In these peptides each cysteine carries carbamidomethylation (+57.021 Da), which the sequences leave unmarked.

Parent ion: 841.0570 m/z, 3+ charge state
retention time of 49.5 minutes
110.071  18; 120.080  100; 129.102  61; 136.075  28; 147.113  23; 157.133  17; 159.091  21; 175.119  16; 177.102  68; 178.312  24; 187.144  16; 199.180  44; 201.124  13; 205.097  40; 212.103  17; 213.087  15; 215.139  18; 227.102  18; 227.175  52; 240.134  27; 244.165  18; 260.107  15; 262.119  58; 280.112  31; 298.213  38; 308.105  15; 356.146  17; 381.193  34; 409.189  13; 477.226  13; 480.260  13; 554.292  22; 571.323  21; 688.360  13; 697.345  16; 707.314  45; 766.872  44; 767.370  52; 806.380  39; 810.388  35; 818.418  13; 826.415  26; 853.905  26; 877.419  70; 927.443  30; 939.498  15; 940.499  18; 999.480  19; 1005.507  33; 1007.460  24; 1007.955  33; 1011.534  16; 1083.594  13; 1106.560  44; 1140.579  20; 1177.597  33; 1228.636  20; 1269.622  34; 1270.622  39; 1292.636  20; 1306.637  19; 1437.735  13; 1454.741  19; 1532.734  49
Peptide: GFGFVCFSSPEEATKAVTEMNGR, 99%
Elemental formula: C109H165N29O36S2
Calculated mass: 2520.1413 Da
Error: +3.1 ppm
Share of listed intensity explained: 56%
Bond coverage: 17 of 22
Neutral mass: 2520.149 Da
Residues the ladder does not order: G1-F2, P10-E11, T18-E19, M20-G22
Explained peaks: 120.080 F immonium; 175.119 y1; 177.102 a2; 201.124 int. VT; 205.097 b2; 227.102 int. PE; 260.107 int. VC; 262.119 b3; 280.112 int. CF-CO; 308.105 int. CF; 356.146 int. PEE; 381.193 a4; 409.189 b4; 477.226 y4; 707.314 y6; 766.872 y14^2+; 767.370 y14^2+ 13C; 806.380 y7; 810.388 y15^2+; 853.905 y16^2+; 877.419 y8; 927.443 y17^2+; 1005.507 y9; 1007.460 y18^2+; 1007.955 y18^2+ 13C; 1106.560 y10; 1177.597 y11; 1306.637 y12; 1532.734 y14

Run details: In terms of species, the sample is from Homo sapiens. The sample: strain: HEK293T; material: cells; genotype: overexpression of Flag-tagged Amuc_2172; treatment: bait: Flag-Amuc_2172; extract: anti-Flag immunoprecipitation. The enzyme used for digestion was trypsin. Fragmentation: HCD; instrument: Orbitrap Fusion Lumos.